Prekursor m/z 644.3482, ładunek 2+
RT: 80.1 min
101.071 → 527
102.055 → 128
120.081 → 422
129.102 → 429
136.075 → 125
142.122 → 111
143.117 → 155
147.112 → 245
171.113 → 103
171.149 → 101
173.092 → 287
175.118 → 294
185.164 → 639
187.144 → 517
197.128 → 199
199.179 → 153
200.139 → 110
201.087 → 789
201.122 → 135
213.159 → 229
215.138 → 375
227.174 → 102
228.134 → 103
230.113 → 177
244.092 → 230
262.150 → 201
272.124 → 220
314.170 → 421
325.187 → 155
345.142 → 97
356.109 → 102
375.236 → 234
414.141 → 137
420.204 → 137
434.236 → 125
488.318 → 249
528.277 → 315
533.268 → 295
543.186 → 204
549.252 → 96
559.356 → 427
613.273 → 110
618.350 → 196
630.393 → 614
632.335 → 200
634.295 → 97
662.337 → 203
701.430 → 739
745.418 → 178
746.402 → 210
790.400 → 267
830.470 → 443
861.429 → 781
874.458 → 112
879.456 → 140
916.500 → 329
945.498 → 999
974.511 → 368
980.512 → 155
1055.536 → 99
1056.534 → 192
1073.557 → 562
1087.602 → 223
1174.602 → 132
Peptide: LTQDEAAALLSR (0.99)
Mods: none
Theoretical neutral mass: 1286.6830 Da
Precursor error: -0.9 ppm
Explained intensity: 44%
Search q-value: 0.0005
Precursor neutral mass: 1286.682 Da
Residues whose order the peaks leave open: none
Assignments: immonium Q at 101.071; immonium E at 102.055; y1 at 175.118; a2 at 187.144; b2-H2O at 197.128; b2 at 215.138; y2 at 262.150; internal EAA at 272.124; b3-H2O at 325.187; internal TQD at 345.142; y3 at 375.236; y4 at 488.318; y10-H2O++ at 528.277; y5 at 559.356; y6 at 630.393; y7 at 701.430; y8 at 830.470; y9 at 945.498; y10-H2O at 1055.536; y10-NH3 at 1056.534; y10 at 1073.557; y11 at 1174.602

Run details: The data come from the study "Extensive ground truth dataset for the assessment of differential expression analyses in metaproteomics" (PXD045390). Proteins were cut into peptides with trypsin. These are HCD spectra acquired on Orbitrap Exploris 480.